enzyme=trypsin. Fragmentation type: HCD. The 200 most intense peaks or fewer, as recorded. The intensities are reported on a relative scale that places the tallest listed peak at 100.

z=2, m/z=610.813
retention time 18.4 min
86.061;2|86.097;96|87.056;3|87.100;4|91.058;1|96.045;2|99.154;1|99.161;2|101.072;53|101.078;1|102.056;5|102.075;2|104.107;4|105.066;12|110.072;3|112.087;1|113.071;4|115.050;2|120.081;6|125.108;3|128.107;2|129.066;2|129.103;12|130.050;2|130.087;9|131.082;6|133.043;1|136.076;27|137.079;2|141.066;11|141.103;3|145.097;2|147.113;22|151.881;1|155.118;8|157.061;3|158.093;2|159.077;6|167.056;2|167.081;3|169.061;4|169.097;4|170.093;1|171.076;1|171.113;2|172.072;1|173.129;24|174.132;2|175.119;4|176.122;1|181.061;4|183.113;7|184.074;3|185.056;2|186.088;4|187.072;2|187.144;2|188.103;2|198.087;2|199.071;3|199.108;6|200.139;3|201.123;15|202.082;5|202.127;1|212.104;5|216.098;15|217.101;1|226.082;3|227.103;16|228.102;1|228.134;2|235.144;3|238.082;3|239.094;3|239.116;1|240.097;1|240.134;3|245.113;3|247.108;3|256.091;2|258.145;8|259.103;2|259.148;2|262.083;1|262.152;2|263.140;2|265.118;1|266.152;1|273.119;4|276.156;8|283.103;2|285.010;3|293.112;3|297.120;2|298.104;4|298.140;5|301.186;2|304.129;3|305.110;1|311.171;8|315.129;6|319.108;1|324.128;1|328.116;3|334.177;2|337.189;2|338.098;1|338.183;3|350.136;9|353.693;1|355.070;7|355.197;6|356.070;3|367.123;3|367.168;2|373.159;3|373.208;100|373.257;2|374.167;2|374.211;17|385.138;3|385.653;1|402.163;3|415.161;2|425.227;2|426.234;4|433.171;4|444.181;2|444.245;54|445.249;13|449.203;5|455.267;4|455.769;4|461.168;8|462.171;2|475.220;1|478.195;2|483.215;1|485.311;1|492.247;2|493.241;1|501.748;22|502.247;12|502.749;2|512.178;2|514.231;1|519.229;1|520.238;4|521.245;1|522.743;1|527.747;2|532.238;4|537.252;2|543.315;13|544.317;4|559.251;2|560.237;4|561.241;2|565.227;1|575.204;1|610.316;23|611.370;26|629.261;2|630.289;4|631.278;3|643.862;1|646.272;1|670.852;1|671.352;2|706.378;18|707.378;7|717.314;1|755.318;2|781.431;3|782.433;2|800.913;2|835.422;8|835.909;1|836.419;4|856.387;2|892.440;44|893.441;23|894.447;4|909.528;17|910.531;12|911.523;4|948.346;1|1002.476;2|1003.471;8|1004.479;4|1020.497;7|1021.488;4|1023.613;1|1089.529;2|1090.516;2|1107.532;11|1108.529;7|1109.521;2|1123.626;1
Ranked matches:
- LSQGEYVAPEK (99%)
Modified residues: none | Formula: C54H85N13O19 | Calculated mass: 1219.6085 Da | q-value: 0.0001
Assigned peaks: y1 147.113, y2 276.156, y3 373.208, y4 444.245, y5 543.315, y6 706.378, y6^2 353.693, y7 835.422, y8 892.440, y9 1020.497, y10 1107.532, b2 201.123, y1-18 129.103, y1-17 130.087, y2-18 258.145, y3-18 355.197, y4-18 426.234, y9-17 1003.471, y9-18^2 501.748, y10-18 1089.529, y10-17 1090.516, b2-18 183.113, b3-18 311.171, a2 173.129, a3 301.186, int. AP-28 141.103, int. QG-28 158.093, int. GE-28 159.077, int. GE-18 169.061, int. AP 169.097, int. VA 171.113, int. QG 186.088, int. GE 187.072, int. SQ-28 188.103, int. SQ-18 198.087, int. PE-28 199.108, int. SQ 216.098, int. PE 227.103, int. YV-28 235.144, int. YV 263.140, int. EY-28 265.118, int. SQG 273.119, int. EY 293.112, int. QGE-18 297.120, int. APE 298.140, int. QGE 315.129, int. YVA 334.177, int. GEY 350.136, int. SQGE 402.163, int. GEYV 449.203, int. QGEY 478.195, Imm-L/I 86.097, Imm-Q 101.072, Imm-E 102.056, Imm-Y 136.076, Imm-L/I+i 87.100, Imm-Q+i 102.075, Imm-Y+i 137.079, a2+i 174.132, b2+i 202.127, int. SQ+i 217.101, y2-18+i 259.148, y3+i 374.211, y4+i 445.249, y9-18^2+i 502.247, y9-18^2+2i 502.749, y5+i 544.317, y6+i 707.378, y7+i 836.419, y8+i 893.441, y8+2i 894.447, y9-17+i 1004.479, y10+i 1108.529